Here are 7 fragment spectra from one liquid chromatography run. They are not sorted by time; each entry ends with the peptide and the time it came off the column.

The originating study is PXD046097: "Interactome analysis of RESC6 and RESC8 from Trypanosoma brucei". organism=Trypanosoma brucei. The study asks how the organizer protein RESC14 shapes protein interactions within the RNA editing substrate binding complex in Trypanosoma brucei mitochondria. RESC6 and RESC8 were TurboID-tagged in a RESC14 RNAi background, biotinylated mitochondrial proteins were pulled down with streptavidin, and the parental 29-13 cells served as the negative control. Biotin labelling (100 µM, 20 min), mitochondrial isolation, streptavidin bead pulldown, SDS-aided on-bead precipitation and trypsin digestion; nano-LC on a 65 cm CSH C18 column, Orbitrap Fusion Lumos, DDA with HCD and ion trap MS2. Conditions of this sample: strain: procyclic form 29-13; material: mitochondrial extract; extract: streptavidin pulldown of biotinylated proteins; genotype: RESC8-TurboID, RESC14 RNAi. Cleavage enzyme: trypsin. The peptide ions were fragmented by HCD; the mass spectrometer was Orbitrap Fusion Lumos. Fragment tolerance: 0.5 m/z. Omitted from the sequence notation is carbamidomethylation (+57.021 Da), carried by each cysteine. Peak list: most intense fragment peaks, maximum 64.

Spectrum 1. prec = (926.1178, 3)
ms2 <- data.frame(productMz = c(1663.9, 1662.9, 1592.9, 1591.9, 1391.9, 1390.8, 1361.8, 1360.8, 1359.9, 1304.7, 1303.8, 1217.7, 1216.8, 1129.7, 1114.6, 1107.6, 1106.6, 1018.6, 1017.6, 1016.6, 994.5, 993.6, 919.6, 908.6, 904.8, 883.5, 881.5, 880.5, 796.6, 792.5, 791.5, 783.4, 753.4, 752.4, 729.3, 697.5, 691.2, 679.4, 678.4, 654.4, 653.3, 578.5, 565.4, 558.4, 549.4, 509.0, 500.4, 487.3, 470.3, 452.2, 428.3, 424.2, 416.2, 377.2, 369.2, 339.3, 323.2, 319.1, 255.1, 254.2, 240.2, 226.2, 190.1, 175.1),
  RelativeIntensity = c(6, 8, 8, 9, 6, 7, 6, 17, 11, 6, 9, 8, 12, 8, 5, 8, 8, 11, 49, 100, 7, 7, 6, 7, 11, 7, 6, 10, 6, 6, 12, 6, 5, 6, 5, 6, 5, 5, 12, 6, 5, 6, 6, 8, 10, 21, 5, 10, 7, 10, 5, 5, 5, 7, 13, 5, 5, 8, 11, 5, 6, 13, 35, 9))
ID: [Acetyl]-M[Oxidation]EPAAETINVASNSSSLPQLETATTR [confident]
Marked peaks:
175.1 → y1
190.1 → b1
319.1 → b2
377.2 → y3
416.2 → b3
487.3 → b4
509.0 → y9^2
549.4 → y5
558.4 → b5
565.4 → y10^2
678.4 → y6
679.4 → y6+i
791.5 → y7
792.5 → y7+i
796.6 → y15^2
883.5 → b8-18
919.6 → y8
993.6 → b19^2
1016.6 → y9
1017.6 → y9+i
1114.6 → b10
1129.7 → y10
1216.8 → y11
1217.7 → y11+i
1303.8 → y12
1304.7 → y12+i
1390.8 → y13
1391.9 → y13+i
1591.9 → y15
1592.9 → y15+i
1662.9 → y16
1663.9 → y16+i
RT (min): 58.6

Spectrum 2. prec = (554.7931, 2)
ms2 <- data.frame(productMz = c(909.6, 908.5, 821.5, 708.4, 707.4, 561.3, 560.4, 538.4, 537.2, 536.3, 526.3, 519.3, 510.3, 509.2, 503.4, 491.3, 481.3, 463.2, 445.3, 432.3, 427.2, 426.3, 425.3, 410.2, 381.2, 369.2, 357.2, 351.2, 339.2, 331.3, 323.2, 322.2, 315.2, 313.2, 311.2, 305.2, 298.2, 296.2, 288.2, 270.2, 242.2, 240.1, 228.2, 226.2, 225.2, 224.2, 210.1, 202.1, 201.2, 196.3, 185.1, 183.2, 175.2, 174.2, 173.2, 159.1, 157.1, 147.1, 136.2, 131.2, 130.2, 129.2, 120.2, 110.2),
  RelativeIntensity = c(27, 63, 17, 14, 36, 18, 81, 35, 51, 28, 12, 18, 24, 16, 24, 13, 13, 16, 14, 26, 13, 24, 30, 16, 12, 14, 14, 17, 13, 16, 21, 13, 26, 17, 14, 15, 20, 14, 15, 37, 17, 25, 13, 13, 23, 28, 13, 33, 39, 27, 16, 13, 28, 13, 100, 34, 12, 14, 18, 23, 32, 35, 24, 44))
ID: SLSNFGASIGR [confident]
Marked peaks:
120.2 → imm. F
173.2 → a2
175.2 → y1
183.2 → b2-18
201.2 → b2
270.2 → b3-18
288.2 → b3
432.3 → y4
503.4 → y5
560.4 → y6
561.3 → y6+i
707.4 → y7
708.4 → y7+i
821.5 → y8
908.5 → y9
909.6 → y9+i
RT (min): 42.9

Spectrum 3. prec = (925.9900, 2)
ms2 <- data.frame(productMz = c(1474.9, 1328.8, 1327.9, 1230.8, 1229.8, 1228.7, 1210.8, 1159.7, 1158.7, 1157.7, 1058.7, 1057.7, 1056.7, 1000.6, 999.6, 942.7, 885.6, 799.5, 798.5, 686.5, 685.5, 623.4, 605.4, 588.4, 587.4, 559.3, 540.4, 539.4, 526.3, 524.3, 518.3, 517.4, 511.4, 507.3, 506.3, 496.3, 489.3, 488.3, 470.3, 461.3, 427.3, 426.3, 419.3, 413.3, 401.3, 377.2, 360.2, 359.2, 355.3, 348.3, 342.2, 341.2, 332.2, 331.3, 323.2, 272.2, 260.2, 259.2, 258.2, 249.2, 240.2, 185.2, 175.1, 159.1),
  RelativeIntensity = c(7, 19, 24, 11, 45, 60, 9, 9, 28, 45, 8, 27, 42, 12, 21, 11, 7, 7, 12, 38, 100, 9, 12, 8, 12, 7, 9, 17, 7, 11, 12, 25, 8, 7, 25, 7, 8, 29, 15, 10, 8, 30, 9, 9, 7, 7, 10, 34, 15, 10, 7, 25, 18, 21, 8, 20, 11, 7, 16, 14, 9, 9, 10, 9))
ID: SSTTFVATGGGSLPAWALK [confident]
Marked peaks:
159.1 → imm. W
175.1 → b2
258.2 → b3-18
260.2 → y2
331.3 → y3
359.2 → b4-18
360.2 → b4-18+i
377.2 → b4
496.3 → a5
506.3 → b5-18
517.4 → y4
524.3 → b5
588.4 → y5
605.4 → b6-18
623.4 → b6
685.5 → y6
686.5 → y6+i
798.5 → y7
799.5 → y7+i
885.6 → y8
942.7 → y9
999.6 → y10
1000.6 → y10+i
1056.7 → y11
1057.7 → y11+i
1157.7 → y12
1158.7 → y12+i
1210.8 → y13-18
1228.7 → y13
1229.8 → y13+i
1327.9 → y14
1328.8 → y14+i
1474.9 → y15
RT (min): 58.3

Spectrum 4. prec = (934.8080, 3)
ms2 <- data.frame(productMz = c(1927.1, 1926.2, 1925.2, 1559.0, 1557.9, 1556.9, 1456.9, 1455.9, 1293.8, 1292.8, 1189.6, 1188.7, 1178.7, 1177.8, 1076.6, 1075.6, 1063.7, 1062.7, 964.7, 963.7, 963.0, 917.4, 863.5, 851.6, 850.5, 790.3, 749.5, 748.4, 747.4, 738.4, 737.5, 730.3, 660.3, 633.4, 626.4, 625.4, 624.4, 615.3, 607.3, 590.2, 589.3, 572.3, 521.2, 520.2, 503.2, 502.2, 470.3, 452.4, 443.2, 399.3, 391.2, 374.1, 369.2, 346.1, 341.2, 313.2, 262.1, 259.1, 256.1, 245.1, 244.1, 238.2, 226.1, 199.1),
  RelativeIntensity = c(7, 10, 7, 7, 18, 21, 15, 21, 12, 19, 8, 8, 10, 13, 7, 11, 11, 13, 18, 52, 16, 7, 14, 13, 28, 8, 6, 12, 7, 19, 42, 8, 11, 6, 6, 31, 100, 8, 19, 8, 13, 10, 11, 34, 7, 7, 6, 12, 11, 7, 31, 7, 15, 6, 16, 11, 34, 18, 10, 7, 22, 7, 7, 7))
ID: [Acetyl]-SFNESASIPTGLTYDDVLIIPQHSR [confident]
Marked peaks:
244.1 → y2-18
259.1 → b2-18
262.1 → y2
369.2 → y6^2
374.1 → b3-17
391.2 → b3
399.3 → y3
502.2 → b4-18
520.2 → b4
521.2 → b4+i
589.3 → b5-18
607.3 → b5
624.4 → y5
625.4 → y5+i
660.3 → b6-18
737.5 → y6
738.4 → y6+i
748.4 → b7-17
749.5 → b7-17+i
850.5 → y7
851.6 → y7+i
963.0 → y17^2
963.7 → y8
964.7 → y8+i
1062.7 → y9
1063.7 → y9+i
1076.6 → b10
1177.8 → y10
1178.7 → y10+i
1292.8 → y11
1293.8 → y11+i
1455.9 → y12
1456.9 → y12+i
1556.9 → y13
1557.9 → y13+i
1925.2 → y17
1926.2 → y17+i
RT (min): 71.4

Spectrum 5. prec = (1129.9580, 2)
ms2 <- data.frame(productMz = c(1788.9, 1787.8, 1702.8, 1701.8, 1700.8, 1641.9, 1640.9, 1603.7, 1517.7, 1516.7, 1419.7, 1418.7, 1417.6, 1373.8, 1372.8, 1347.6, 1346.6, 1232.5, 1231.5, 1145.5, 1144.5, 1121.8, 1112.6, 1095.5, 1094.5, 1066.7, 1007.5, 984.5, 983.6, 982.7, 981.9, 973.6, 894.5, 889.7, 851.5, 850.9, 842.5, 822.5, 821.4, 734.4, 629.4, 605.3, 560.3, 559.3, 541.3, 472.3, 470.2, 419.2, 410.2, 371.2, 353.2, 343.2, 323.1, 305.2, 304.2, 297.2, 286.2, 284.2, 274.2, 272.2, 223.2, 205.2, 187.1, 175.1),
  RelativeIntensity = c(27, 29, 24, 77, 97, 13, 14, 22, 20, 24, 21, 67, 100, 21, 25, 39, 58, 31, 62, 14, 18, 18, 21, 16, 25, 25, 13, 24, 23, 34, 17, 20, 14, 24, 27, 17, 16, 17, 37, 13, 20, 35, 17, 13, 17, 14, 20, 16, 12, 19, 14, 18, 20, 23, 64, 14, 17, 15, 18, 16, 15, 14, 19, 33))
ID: DGLGESPSVADSCYSEGEDER [confident]
Marked peaks:
175.1 → y1
286.2 → b3
304.2 → y2
343.2 → b4
419.2 → y3
472.3 → b5
541.3 → b6-18
559.3 → b6
605.3 → y5
734.4 → y6
821.4 → y7
822.5 → y7+i
842.5 → b9
850.9 → y15^2
894.5 → y16^2
984.5 → y8
1144.5 → y9
1145.5 → y9+i
1231.5 → y10
1232.5 → y10+i
1346.6 → y11
1347.6 → y11+i
1417.6 → y12
1418.7 → y12+i
1516.7 → y13
1517.7 → y13+i
1603.7 → y14
1700.8 → y15
1701.8 → y15+i
1787.8 → y16
1788.9 → y16+i
RT (min): 37.1

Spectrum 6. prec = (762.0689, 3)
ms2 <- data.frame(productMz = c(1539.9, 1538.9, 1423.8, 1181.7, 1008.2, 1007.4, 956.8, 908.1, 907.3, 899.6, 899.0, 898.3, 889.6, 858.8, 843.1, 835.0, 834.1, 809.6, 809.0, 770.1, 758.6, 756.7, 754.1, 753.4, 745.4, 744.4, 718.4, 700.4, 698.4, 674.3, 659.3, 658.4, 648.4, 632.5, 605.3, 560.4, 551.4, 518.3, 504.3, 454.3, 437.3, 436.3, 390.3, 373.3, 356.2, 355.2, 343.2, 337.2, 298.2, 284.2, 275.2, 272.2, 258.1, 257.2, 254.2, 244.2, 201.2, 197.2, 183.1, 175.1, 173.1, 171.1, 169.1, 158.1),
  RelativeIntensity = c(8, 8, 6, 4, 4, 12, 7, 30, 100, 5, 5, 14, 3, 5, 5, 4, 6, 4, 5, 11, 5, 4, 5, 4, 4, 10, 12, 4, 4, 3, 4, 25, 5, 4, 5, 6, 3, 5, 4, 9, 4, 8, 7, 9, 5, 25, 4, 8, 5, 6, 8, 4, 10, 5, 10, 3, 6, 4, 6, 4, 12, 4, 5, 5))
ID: ATVTVPVTPVRGSEEENKDQK [confident]
Marked peaks:
173.1 → b2
244.2 → a3
254.2 → b3-18
257.2 → y2-18
258.1 → y2-17
272.2 → b3
275.2 → y2
355.2 → b4-18
356.2 → b4-18+i
373.3 → b4
390.3 → y3
454.3 → b5-18
518.3 → y4
551.4 → b6-18
632.5 → y5
744.4 → y6-17
745.4 → y6-17+i
758.6 → y13^2
809.0 → y14^2
858.8 → y15^2
898.3 → y16-18^2
907.3 → y16^2
956.8 → y17^2
1007.4 → y18^2
RT (min): 30.9

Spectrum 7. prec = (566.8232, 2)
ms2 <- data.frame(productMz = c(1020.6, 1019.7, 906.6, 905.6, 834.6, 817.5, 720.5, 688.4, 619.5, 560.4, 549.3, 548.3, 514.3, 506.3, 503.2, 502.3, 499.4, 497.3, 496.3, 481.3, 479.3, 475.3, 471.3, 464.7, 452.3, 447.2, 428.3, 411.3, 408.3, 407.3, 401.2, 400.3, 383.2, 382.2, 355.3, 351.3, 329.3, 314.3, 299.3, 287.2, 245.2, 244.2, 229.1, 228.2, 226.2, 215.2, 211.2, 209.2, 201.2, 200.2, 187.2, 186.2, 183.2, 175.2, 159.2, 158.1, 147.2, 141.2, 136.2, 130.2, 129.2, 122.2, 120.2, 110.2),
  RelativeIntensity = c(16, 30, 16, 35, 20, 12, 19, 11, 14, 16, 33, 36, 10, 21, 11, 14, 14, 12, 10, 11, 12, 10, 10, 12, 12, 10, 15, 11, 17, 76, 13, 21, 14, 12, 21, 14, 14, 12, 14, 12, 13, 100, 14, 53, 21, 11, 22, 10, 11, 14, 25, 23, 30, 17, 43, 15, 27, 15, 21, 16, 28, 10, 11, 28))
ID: INANTLVYPK [confident]
Marked peaks:
129.2 → y1-18
136.2 → imm. Y
147.2 → y1
200.2 → a2
211.2 → b2-17
226.2 → y2-18
228.2 → b2
244.2 → y2
299.3 → b3
407.3 → y3
408.3 → y3+i
496.3 → b5-18
497.3 → b5-17
506.3 → y4
514.3 → b5
619.5 → y5
720.5 → y6
817.5 → y7-17
834.6 → y7
905.6 → y8
906.6 → y8+i
1019.7 → y9
1020.6 → y9+i
RT (min): 39.8